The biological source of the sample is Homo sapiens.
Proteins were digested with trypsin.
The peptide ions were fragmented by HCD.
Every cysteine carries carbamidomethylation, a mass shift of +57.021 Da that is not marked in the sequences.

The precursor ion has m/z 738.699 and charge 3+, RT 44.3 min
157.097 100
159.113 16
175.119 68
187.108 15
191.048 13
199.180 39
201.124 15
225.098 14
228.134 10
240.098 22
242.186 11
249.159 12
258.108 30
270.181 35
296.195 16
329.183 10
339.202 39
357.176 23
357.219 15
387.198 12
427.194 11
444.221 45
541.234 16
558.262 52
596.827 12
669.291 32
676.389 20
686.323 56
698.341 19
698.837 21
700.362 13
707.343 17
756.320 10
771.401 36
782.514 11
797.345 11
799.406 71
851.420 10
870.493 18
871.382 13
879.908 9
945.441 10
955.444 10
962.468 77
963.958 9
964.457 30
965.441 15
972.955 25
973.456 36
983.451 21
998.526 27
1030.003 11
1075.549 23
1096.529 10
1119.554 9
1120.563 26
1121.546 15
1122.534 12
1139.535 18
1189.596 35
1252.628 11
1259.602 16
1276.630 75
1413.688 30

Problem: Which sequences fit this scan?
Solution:
- [Carbamyl]-LISVDTEHSNIYLQNGPDR	confident

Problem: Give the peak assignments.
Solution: 157.10 = b(1); 159.11 = int(SV-CO); 175.12 = y(1); 187.11 = int(SV); 201.12 = int(IS); 225.10 = int(HS); 228.13 = int(NI); 242.19 = a(2); 270.18 = b(2); 339.20 = b(3)-H2O; 387.20 = y(3); 427.19 = y(4)-NH3; 444.22 = y(4); 541.23 = y(5)-NH3; 558.26 = y(5); 669.29 = y(6)-NH3; 686.32 = y(6); 698.34 = y(12)-H2O^2; 698.84 = y(12)-NH3^2; 707.34 = y(12)^2; 799.41 = y(7); 879.91 = y(15)^2; 945.44 = y(8)-NH3; 962.47 = y(8); 963.96 = y(17)-H2O^2; 972.96 = y(17)^2; 973.46 = y(17)^2 isotope; 1075.55 = y(9); 1139.54 = b(10); 1189.60 = y(10); 1252.63 = b(11); 1259.60 = y(11)-NH3; 1276.63 = y(11); 1413.69 = y(12)

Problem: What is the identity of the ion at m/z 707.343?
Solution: It is y(12)^2 at m/z 707.343: the last 12 residues (HSNIYLQNGPDR), charge 2+.